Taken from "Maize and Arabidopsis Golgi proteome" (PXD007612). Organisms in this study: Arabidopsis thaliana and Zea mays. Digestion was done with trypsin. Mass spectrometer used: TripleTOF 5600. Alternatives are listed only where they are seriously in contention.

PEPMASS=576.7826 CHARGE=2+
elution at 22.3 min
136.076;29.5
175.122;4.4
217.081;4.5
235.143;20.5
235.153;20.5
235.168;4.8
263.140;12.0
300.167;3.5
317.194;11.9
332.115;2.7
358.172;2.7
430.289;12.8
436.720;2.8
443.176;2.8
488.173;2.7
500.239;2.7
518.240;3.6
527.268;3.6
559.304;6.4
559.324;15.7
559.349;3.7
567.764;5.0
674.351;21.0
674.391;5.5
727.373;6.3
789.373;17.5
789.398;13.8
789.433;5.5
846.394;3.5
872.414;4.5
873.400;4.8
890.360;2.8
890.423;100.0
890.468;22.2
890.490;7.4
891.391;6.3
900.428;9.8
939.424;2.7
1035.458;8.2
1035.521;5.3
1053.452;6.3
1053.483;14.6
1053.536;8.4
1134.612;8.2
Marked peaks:
mz,ion
175.122,y1
317.194,y3
559.324,y5
674.351,y6
789.373,y7
890.423,y8
1053.483,y9
263.140,b2
300.167,y3-NH3
872.414,y8-H2O
873.400,y8-NH3
436.720,y8-H2O++
518.240,y9-H2O++
235.143,a2
217.081,internal TD
332.115,internal TDD
136.076,immonium Y
Proposed peptide: VYTDDEIAAR 99%
Modified residues: none
Chemical formula: C49H77N13O19
Calculated mass: 1151.5459 Da
Precursor error: +4.1 ppm
Bond coverage: 7 of 9
Neutral mass: 1151.551 Da
Order not shown by the fragments: E6-I7